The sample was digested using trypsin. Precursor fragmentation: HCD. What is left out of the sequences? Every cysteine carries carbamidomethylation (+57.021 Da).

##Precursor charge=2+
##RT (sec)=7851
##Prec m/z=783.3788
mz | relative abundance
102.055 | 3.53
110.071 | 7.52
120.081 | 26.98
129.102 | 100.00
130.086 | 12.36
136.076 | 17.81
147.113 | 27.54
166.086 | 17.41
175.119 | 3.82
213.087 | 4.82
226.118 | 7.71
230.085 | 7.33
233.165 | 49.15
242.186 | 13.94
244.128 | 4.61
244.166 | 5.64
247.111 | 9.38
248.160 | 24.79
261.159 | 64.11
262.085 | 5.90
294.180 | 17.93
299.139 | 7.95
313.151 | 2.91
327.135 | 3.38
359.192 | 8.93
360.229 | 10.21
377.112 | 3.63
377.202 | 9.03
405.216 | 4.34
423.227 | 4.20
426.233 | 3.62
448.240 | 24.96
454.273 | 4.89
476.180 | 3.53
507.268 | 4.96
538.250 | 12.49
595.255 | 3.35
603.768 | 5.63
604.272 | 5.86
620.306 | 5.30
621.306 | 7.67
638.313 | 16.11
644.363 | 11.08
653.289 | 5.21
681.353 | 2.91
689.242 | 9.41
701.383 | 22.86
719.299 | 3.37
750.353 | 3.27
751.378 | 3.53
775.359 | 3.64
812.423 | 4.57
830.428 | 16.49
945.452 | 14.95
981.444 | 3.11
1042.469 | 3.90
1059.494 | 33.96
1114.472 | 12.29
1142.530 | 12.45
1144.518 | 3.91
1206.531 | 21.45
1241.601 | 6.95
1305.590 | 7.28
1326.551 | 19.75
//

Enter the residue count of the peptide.
Residue count: 14.

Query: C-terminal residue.
K, lysine.

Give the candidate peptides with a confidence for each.
FLVM(+15.99)NDEGPVAETK
Estimated confidence: firm, 99%

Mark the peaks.
102.055 is immonium E, 120.081 is immonium F, 129.102 is y_1-H2O, 130.086 is y_1-NH3, 147.113 is y_1, 233.165 is a_2, 247.111 is int(VM(+15.99)), 248.160 is y_2, 261.159 is b_2, 262.085 is int(M(+15.99)N), 359.192 is y_3-H2O, 360.229 is b_3, 377.112 is int(M(+15.99)ND), 377.202 is y_3, 448.240 is y_4, 476.180 is int(VM(+15.99)ND), 507.268 is b_4, 595.255 is y_11-NH3++, 603.768 is y_11++, 604.272 is y_11++ isotope, 621.306 is b_5, 644.363 is y_6, 701.383 is y_7, 751.378 is precursor-CH4SO++, 830.428 is y_8, 945.452 is y_9, 1042.469 is y_10-NH3, 1059.494 is y_10, 1142.530 is y_11-CH4SO, 1206.531 is y_11, 1241.601 is y_12-CH4SO, 1305.590 is y_12

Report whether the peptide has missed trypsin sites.
None were missed.